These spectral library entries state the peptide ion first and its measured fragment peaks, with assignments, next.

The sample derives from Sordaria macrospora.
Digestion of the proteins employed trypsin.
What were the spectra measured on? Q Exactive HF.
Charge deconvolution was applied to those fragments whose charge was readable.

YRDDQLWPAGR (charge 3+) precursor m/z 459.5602
<pre>
110.072; I=4
120.081; I=72
129.103; I=10
130.065; I=4
130.087; I=4
132.081; I=5
136.076; I=28 "imm(Y)"
141.102; I=4 "internal PA-CO"
147.113; I=9
158.093; I=2 "y1-NH3"
159.079; I=3
159.092; I=76 "imm(W)"
169.097; I=4 "internal PA"
170.060; I=2
171.149; I=18
175.119; I=32 "y1"
187.087; I=9
191.118; I=2
199.144; I=5
200.619; I=14 "y4^2+"
217.098; I=10
223.033; I=3
226.118; I=4 "internal PAG"
226.156; I=2
232.141; I=5 "y2"
234.146; I=6
235.107; I=13
244.165; I=15
249.160; I=13
263.103; I=10
273.120; I=7
284.128; I=4
286.141; I=7
303.178; I=10 "y3"
348.189; I=6
373.677; I=2
376.152; I=3
382.220; I=3 "y4-H2O"
383.205; I=4 "y4-NH3"
397.209; I=10
400.231; I=100 "y4"
443.221; I=6
447.256; I=7
455.303; I=3
480.245; I=5
525.340; I=4
526.345; I=4
544.245; I=7
550.225; I=19 "b4"
567.253; I=3
586.310; I=12 "y5"
593.332; I=10
640.368; I=6
641.370; I=11
657.331; I=13
678.284; I=35 "b5"
708.356; I=12
763.374; I=29 "a6"
772.357; I=16
791.371; I=33 "b6"
804.436; I=11
876.466; I=2
949.453; I=3 "a7"
977.450; I=5 "b7"
</pre>
Assignment confidence: 99%

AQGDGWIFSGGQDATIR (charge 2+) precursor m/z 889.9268
<pre>
159.092; I=7 "imm(W)"
166.050; I=2
175.119; I=8 "y1"
183.077; I=6 "b2-NH3"
200.103; I=10 "b2"
244.109; I=6 "internal GW"
257.125; I=3 "b3"
288.204; I=3 "y2"
301.115; I=4 "internal QGD"
341.109; I=4
341.161; I=2
355.125; I=3 "b4-NH3"
357.193; I=4 "internal GWI"
359.135; I=3 "internal DGW"
370.151; I=4
372.151; I=5 "b4"
388.163; I=7
389.251; I=4 "y3"
398.142; I=4
416.157; I=7 "internal GDGW"
429.173; I=2 "b5"
460.289; I=18 "y4"
469.182; I=2
481.177; I=2
483.228; I=2
487.194; I=3
499.193; I=5
501.248; I=3
509.179; I=2
527.189; I=14
529.244; I=3
552.220; I=2
570.234; I=4
575.318; I=4 "y5"
580.212; I=3
587.258; I=8 "a6"
597.242; I=2 "b6-H2O"
598.228; I=6 "b6-NH3"
600.281; I=2
615.253; I=7 "b6"
640.273; I=3
655.317; I=2
683.320; I=4
700.345; I=3
703.377; I=2 "y6"
710.328; I=2 "b7-H2O"
711.319; I=2
728.326; I=5
760.397; I=7 "y7"
817.419; I=26 "y8"
845.405; I=2 "y16-H2O^2+"
875.415; I=2 "b8"
887.432; I=2
904.450; I=46 "y9"
1033.506; I=4 "y10-H2O"
1051.519; I=100 "y10"
1147.586; I=2 "y11-NH3"
1164.602; I=54 "y11"
1350.681; I=9 "y12"
1407.703; I=14 "y13"
1456.860; I=6
1579.752; I=14 "y15"
1760.828; I=2
1779.830; I=8
</pre>
Assignment confidence: 99%

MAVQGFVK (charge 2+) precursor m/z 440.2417
<pre>
61.012; I=7
70.066; I=9
70.829; I=1
72.082; I=36 "imm(V)"
74.061; I=4
84.045; I=2 "imm(Q-NH3)"
84.082; I=7 "imm(K-NH3)"
86.097; I=16
101.071; I=9 "imm(Q)"
104.053; I=100 "imm(M)"
106.050; I=1
110.072; I=1
115.088; I=2
117.103; I=4
120.082; I=9 "imm(F)"
127.087; I=2
129.103; I=17 "y1-H2O"
130.069; I=34
130.086; I=13 "y1-NH3"
136.076; I=14
143.118; I=9 "internal AV-CO"
147.113; I=21 "y1"
158.064; I=6
159.114; I=1
171.113; I=4 "internal AV"
175.091; I=86 "a2"
175.120; I=7
186.087; I=2 "internal QG"
203.086; I=57 "b2"
205.099; I=4 "internal GF"
211.110; I=1
222.415; I=5
228.135; I=13 "internal VQ"
228.172; I=2 "y2-H2O"
237.622; I=1
246.182; I=13 "y2"
254.150; I=1
257.131; I=1
285.157; I=8 "internal VQG"
302.155; I=5 "b3"
304.166; I=7 "internal GFV"
308.676; I=2
313.154; I=1
333.155; I=10 "internal QGF"
339.202; I=2 "y6^2+"
356.195; I=3 "internal AVQG"
387.202; I=4
393.251; I=6 "y3"
401.286; I=2
404.233; I=9
414.213; I=2
415.197; I=4
428.285; I=2
432.226; I=12 "internal VQGF"
450.272; I=33 "y4"
475.268; I=4
500.355; I=1
503.263; I=5
560.320; I=6
561.305; I=23 "y5-NH3"
578.331; I=24 "y5"
677.399; I=43 "y6"
748.435; I=39 "y7"
758.418; I=1
</pre>
Assignment confidence: 99%

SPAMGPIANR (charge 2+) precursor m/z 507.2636
<pre>
72.082; I=18
74.061; I=5
84.045; I=9
84.081; I=7
86.097; I=55 "imm(L/I)"
101.072; I=6
110.072; I=8
120.081; I=27
127.087; I=9 "internal GP-CO"
129.103; I=10
136.076; I=40
141.103; I=12 "internal PA-CO"
145.098; I=26
147.113; I=6
155.082; I=5 "internal GP"
157.098; I=44 "a2"
157.134; I=8 "internal IA-CO"
169.098; I=20 "internal PA"
171.114; I=5
173.093; I=29
175.092; I=6
175.119; I=27 "y1"
185.093; I=56 "b2"
185.129; I=4 "internal IA"
186.124; I=6
187.108; I=11
195.077; I=4
199.181; I=7
219.150; I=12
233.166; I=5
238.119; I=12 "b3-H2O"
249.160; I=10
256.130; I=85 "b3"
279.099; I=5
285.672; I=6 "y5^2+"
286.177; I=12
311.174; I=16
359.177; I=5 "a4"
360.193; I=7
365.219; I=16
383.723; I=4
385.220; I=9
387.168; I=4 "b4"
411.246; I=15
463.749; I=13 "y9^2+"
477.281; I=18
501.247; I=5
518.186; I=4
524.328; I=6
570.337; I=40 "y5"
610.330; I=4 "y6-NH3"
611.363; I=12
613.334; I=6
614.334; I=11
627.359; I=100 "y6"
708.411; I=5
708.417; I=10
727.423; I=11
758.400; I=53 "y7"
765.434; I=5
767.356; I=5
829.438; I=44 "y8"
840.504; I=8
954.614; I=58
</pre>
Assignment confidence: 99%